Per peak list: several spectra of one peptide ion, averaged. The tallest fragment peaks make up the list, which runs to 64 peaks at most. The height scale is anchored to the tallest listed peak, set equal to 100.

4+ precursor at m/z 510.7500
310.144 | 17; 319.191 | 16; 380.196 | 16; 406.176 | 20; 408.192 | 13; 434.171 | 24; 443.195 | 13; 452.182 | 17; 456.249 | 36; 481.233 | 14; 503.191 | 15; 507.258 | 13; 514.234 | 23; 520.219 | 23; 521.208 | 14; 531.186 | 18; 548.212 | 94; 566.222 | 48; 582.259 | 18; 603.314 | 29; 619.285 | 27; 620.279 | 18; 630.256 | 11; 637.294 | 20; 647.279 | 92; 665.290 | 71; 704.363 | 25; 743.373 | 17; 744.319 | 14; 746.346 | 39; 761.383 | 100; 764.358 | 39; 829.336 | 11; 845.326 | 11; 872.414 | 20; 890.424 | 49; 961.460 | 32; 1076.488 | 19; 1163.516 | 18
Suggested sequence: EQGHNVVLSDAEGTFHATK (prob. 99%)
Mods: none
Theoretical neutral mass: 2038.9708 Da
Intensity explained: 79%
Peak labels:
310.144 | 17 [internal HAT]; 319.191 | 16 [y3]; 380.196 | 16 [unassigned]; 406.176 | 20 [unassigned]; 408.192 | 13 [internal GHNV]; 434.171 | 24 [b4-H2O]; 443.195 | 13 [internal GTFH]; 452.182 | 17 [b4]; 456.249 | 36 [y4]; 481.233 | 14 [y9++]; 503.191 | 15 [unassigned]; 507.258 | 13 [unassigned]; 514.234 | 23 [unassigned]; 520.219 | 23 [unassigned]; 521.208 | 14 [unassigned]; 531.186 | 18 [unassigned]; 548.212 | 94 [b5-H2O]; 566.222 | 48 [b5]; 582.259 | 18 [y11++]; 603.314 | 29 [y5]; 619.285 | 27 [unassigned]; 620.279 | 18 [unassigned]; 630.256 | 11 [unassigned]; 637.294 | 20 [a6]; 647.279 | 92 [b6-H2O]; 665.290 | 71 [b6]; 704.363 | 25 [y6]; 743.373 | 17 [y7-H2O]; 744.319 | 14 [unassigned]; 746.346 | 39 [b7-H2O]; 761.383 | 100 [y7]; 764.358 | 39 [b7]; 829.336 | 11 [unassigned]; 845.326 | 11 [unassigned]; 872.414 | 20 [y8-H2O]; 890.424 | 49 [y8]; 961.460 | 32 [y9]; 1076.488 | 19 [y10]; 1163.516 | 18 [y11]

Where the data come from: The sample was sourced from Zea mays. Fragmented by CID.